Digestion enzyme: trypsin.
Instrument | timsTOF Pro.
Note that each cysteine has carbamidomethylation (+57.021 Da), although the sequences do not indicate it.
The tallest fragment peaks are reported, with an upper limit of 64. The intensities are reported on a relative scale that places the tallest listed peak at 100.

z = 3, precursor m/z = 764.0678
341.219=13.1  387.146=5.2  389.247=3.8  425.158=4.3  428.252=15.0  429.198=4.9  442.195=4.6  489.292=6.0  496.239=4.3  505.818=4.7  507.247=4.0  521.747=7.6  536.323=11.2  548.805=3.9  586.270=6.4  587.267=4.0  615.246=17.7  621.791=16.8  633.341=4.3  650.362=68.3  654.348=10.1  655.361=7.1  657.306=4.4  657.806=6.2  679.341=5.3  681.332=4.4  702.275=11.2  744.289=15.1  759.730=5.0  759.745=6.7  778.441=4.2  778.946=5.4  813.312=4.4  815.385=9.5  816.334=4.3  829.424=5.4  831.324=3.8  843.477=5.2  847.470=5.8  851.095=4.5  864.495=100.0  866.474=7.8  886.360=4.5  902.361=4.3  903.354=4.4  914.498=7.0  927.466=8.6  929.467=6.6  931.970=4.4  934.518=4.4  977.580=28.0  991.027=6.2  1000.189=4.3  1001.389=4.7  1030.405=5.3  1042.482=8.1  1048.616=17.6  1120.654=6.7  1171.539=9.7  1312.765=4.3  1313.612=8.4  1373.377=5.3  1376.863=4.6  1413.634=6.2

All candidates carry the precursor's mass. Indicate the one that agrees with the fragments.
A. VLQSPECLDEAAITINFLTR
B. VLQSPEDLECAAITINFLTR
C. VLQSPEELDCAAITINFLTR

A = VLQSPECLDEAAITINFLTR. How many b and y ions match? 15 for A, 13 for B and 13 for C.

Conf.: confident
Explained peaks:
* 341.219 = b3
* 389.247 = y3
* 428.252 = b4
* 429.198 = internal-LDEA
* 442.195 = internal-QSPE
* 489.292 = y8^2+
* 536.323 = y4
* 615.246 = internal-PECLD
* 633.341 = y5-17
* 650.362 = y5
* 654.348 = b6
* 744.289 = internal-PECLDE
* 847.470 = y7-17
* 864.495 = y7
* 927.466 = b8
* 931.970 = y16^2+
* 977.580 = y8
* 1042.482 = b9
* 1048.616 = y9
* 1171.539 = b10
* 1313.612 = b12